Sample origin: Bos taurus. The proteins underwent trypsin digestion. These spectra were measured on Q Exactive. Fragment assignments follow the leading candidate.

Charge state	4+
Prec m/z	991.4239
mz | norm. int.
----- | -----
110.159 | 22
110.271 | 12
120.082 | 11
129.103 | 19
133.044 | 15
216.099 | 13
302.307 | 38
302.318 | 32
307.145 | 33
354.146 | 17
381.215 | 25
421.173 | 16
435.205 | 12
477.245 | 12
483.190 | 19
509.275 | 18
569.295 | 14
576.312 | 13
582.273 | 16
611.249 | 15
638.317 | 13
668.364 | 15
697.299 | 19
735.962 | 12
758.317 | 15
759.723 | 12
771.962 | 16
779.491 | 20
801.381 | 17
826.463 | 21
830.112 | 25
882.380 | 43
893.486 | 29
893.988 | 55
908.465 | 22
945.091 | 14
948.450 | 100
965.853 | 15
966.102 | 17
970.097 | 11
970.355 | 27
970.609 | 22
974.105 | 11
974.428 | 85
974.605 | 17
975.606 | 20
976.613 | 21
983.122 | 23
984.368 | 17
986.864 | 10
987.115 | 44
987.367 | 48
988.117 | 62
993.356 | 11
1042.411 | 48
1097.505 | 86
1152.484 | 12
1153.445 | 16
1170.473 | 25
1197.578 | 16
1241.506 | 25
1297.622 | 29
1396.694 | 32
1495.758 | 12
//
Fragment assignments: 120.082 (imm. F), 129.103 (y1-H2O), 133.044 (imm. C(cam)), 307.145 (y2), 435.205 (y3), 582.273 (y4), 697.299 (y5), 882.380 (y7), 1042.411 (y8), 1153.445 (y9-NH3), 1170.473 (y9), 1241.506 (y10)
Peptide call: FGGTIC(cam)SGNVWDQASC(cam)HSPTAC(cam)LSQAQC(cam)GQDFQC(cam)K
Estimated probability: 60%
Could also be: none close